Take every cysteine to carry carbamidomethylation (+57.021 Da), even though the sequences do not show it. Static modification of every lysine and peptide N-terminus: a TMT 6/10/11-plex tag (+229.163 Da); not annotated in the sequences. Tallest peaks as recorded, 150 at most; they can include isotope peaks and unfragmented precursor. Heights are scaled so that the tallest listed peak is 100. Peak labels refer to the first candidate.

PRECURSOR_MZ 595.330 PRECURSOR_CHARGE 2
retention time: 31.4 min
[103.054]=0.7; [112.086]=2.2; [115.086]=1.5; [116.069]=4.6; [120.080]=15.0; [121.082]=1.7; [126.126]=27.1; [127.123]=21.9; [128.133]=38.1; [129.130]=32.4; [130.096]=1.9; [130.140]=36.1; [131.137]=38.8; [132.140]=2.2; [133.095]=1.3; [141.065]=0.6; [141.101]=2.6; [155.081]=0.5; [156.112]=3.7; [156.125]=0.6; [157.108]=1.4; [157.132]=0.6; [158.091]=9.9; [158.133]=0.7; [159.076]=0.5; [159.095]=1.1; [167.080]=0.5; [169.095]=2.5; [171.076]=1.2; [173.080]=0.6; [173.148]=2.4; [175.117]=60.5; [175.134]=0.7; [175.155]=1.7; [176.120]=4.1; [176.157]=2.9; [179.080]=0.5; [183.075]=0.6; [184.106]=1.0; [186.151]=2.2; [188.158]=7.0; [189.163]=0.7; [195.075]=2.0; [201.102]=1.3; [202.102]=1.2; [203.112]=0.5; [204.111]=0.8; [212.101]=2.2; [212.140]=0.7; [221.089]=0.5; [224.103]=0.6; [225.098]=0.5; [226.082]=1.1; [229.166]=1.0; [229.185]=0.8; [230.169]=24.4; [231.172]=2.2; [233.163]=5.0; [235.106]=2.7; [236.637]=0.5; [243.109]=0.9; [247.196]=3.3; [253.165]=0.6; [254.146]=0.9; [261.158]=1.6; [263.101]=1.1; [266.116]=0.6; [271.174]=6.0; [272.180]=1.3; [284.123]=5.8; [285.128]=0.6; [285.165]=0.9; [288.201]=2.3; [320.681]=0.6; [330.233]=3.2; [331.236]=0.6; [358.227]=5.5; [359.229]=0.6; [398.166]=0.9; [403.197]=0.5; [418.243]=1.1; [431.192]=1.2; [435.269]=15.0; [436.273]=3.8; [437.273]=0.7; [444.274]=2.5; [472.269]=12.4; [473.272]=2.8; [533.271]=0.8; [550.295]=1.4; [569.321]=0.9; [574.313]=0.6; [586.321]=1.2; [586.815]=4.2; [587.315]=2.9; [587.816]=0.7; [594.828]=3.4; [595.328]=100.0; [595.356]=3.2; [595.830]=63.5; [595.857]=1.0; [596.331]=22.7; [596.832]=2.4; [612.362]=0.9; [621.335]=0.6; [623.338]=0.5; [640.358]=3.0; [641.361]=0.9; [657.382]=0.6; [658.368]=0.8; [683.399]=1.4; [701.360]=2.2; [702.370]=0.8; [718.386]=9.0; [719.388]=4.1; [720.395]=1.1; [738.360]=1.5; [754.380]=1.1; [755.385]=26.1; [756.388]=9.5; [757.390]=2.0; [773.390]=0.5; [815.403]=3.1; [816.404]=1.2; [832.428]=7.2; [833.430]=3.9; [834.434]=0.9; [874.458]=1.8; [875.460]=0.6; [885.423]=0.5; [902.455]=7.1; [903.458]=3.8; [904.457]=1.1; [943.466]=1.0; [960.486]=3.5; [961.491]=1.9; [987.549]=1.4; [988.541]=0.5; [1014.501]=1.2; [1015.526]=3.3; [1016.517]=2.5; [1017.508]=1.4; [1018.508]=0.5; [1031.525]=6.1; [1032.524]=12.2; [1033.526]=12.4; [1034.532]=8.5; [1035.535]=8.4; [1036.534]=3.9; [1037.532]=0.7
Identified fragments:
595.328	p²⁺
595.830	p²⁺+i
175.117	y1
131.137	tag reporter
128.133	tag reporter
130.140	tag reporter
129.130	tag reporter
126.126	tag reporter
755.385	b5
230.169	whole tag
596.331	p²⁺+2i
127.123	tag reporter
120.080	imm F
435.269	y3
472.269	b2
158.091	y1-NH3
756.388	b5+i
718.386	y6
832.428	y7
902.455	b6
271.174	y2-NH3
284.123	internal PAD
358.227	b1
233.163	internal FL-CO
586.815	p-NH3²⁺
176.120	y1+i
719.388	y6+i
833.430	y7+i
436.273	y3+i
903.458	b6+i
1015.526	b7
330.233	a1
815.403	y7-NH3
640.358	b4
587.315	p-NH3²⁺+i
473.272	b2+i
235.106	internal DF-CO
141.101	internal PA-CO
169.095	internal PA
444.274	a2
596.832	p²⁺+3i
288.201	y2
212.101	internal NP
701.360	y6-NH3
132.140	tag reporter+i
112.086	imm R-NH3
231.172	whole tag+i
757.390	b5+2i
874.458	a6
121.082	imm F+i
261.158	internal FL
738.360	b5-NH3
157.108	y1-H2O
550.295	y4
272.180	y2-NH3+i
816.404	y7-NH3+i
586.321	p-H2O²⁺
431.192	internal PADF
263.101	internal DF
720.395	y6+2i
904.457	b6+2i
418.243	y3-NH3
159.095	y1-NH3+i
184.106	internal NP-CO
834.434	y7+2i
569.321	b3
612.362	a4
398.166	internal NPAD
641.361	b4+i
702.370	y6-NH3+i
533.271	y4-NH3
587.816	p-NH3²⁺+2i
437.273	y3+2i
359.229	b1+i
875.460	a6+i
285.128	internal PAD+i
331.236	a1+i
621.335	y5
885.423	b6-NH3
ID: QNPADFLR
P(correct): 99%
Calculated mass: 1188.6454 Da; Bonds covered: 7 of 7; From protein: NmrA domain-containing protein (HaLaN_08523, A0A699Z181); Location: 102-109; Observed mass: 1188.645 Da; Residues the ladder does not order: none

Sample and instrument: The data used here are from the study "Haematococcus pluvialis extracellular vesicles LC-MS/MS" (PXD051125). Digestion enzyme: trypsin.